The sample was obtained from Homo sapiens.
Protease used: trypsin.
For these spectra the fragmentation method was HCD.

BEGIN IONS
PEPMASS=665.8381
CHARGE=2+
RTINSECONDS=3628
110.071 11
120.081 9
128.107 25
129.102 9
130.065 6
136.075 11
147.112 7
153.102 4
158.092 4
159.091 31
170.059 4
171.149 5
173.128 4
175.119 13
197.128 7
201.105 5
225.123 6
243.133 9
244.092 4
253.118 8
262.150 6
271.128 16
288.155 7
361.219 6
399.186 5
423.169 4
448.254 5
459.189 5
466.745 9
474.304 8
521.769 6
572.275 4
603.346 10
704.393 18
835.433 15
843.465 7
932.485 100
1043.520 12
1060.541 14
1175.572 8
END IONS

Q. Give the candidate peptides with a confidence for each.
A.
1. [Acetyl]-LDQPMTEIVSR | secure

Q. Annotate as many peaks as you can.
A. y1 at 175.119; y2 at 262.150; y3 at 361.219; y4 at 474.304; y5 at 603.346; y6 at 704.393; y7 at 835.433; y8 at 932.485; y8²⁺ at 466.745; y9 at 1060.541; y10 at 1175.572; b2 at 271.128; b3 at 399.186; y1-NH3 at 158.092; y9-NH3 at 1043.520; y9-H2O²⁺ at 521.769; b2-H2O at 253.118; a1 at 128.107; a2 at 243.133; internal DQ at 244.092; internal PMTE at 459.189; internal PMTEI at 572.275

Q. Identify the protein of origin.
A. Ubiquitin-like modifier-activating enzyme 1 (UBA1, P22314), residues 1011 to 1021.

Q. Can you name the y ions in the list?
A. y1, y2, y3, y4, y5, y6, y7, y8, y9 and y10.

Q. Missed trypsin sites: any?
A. The peptide contains none.

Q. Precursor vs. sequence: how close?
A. m/z (calc) = 665.8372; error = +1.3 ppm.